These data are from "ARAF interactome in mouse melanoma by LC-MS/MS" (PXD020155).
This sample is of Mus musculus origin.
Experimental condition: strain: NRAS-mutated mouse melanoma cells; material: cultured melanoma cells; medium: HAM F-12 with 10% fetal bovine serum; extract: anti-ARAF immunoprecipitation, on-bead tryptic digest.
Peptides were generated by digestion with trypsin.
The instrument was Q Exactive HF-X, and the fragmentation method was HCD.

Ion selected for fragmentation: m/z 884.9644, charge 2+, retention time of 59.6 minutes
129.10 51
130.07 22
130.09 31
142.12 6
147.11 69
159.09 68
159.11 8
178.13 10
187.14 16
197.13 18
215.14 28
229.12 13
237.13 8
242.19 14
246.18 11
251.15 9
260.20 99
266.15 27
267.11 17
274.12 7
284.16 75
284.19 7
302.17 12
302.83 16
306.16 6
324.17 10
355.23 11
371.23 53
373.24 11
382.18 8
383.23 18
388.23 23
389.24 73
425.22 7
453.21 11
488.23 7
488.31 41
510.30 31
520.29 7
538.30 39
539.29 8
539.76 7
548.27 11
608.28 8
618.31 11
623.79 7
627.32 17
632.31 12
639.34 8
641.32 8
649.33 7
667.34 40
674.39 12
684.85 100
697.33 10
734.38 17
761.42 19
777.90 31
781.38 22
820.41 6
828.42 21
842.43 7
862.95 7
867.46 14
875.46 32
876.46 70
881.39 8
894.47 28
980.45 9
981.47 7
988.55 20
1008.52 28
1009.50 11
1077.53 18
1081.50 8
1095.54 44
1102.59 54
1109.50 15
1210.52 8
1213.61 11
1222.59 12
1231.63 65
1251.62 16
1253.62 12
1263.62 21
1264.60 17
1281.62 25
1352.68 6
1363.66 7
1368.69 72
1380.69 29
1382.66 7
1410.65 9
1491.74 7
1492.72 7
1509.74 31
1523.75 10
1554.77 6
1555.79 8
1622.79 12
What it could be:
1. LTSVHENLNSWVELK, 0.99
PTMs: none
Elemental formula: C79H125N21O25
Calculated mass: 1767.9155 Da
Mass error: -0.7 ppm
Bond coverage: 14 of 14
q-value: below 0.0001
Protein match: E3 ubiquitin-protein ligase MYCBP2 (Mycbp2, Q7TPH6)
Location: 2080-2094
Neutral mass: 1767.914 Da
Labelled peaks: 129.10 y1-H2O+ | 130.09 y1-NH3+ | 147.11 y1+ | 159.09 immonium W | 187.14 a2+ | 197.13 b2-H2O+ | 215.14 b2+ | 229.12 internal-VE | 237.13 internal-VH | 242.19 y2-H2O+ | 260.20 y2+ | 267.11 internal-HE | 274.12 internal-SW | 284.16 b3-H2O+ | 302.17 b3+ | 306.16 internal-SVH-H2O | 324.17 internal-SVH | 371.23 y3-H2O+ | 383.23 b4-H2O+ | 389.24 y3+ | 425.22 internal-TSVH | 453.21 internal-SVHE | 488.31 y4+ | 510.30 a5+ | 520.29 b5-H2O+ | 538.30 b5+ | 539.76 b10-NH3++ | 548.27 b10++ | 632.31 b11-H2O++ | 639.34 a6+ | 641.32 b11++ | 649.33 b6-H2O+ | 667.34 b6+ | 674.39 y5+ | 684.85 y11++ | 734.38 y12++ | 761.42 y6+ | 777.90 y13++ | 781.38 b7+ | 828.42 y14++ | 875.46 y7+ | 876.46 prec-NH3++ | 894.47 b8+ | 988.55 y8+ | 1008.52 b9+ | 1077.53 b10-H2O+ | 1095.54 b10+ | 1102.59 y9+ | 1213.61 y10-H2O+ | 1231.63 y10+ | 1263.62 b11-H2O+ | 1264.60 b11-NH3+ | 1281.62 b11+ | 1363.66 b12-NH3+ | 1368.69 y11+ | 1380.69 b12+ | 1492.72 b13-NH3+ | 1509.74 b13+